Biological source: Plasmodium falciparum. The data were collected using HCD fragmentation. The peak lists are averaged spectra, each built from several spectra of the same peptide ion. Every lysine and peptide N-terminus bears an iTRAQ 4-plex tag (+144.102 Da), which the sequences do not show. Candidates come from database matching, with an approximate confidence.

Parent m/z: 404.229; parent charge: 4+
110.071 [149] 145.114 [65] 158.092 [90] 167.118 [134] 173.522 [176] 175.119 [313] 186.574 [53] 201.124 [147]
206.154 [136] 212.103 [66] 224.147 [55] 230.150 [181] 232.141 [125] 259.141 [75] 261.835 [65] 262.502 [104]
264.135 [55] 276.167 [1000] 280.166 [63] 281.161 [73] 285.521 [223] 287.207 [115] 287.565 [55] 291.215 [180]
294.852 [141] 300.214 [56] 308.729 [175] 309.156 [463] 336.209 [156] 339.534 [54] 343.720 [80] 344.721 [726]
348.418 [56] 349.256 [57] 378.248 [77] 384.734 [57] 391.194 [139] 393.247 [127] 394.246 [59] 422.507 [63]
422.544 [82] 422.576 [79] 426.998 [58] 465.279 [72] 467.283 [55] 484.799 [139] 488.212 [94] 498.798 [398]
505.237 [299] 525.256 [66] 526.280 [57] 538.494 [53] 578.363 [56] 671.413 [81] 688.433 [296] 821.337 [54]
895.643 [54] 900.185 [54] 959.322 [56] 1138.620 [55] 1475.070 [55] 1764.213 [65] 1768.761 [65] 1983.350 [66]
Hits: {"KRDPPNINDTR": "secure, 99%"}
Elemental formula: C62[13C]6H116N22[15N]2O21; Calculated monoisotopic mass: 1612.8889 Da; Share of listed intensity explained: 57%; Cleavages seen: 9 of 10; Order taken from the database: K1-R2
Assignments: y1 175.119, y2 276.167, y3 391.194, y4 505.237, b2++ 287.207, b3 688.433, b3++ 344.721, b3+++ 230.150, b4++ 393.247, b4+++ 262.502, b5+++ 294.852, b6++ 498.798, y1-NH3 158.092, y2-NH3 259.141, y4-NH3 488.212, b3-NH3 671.413, b3-NH3++ 336.209, b4-NH3++ 384.734, int. PN 212.103, int. PPN 309.156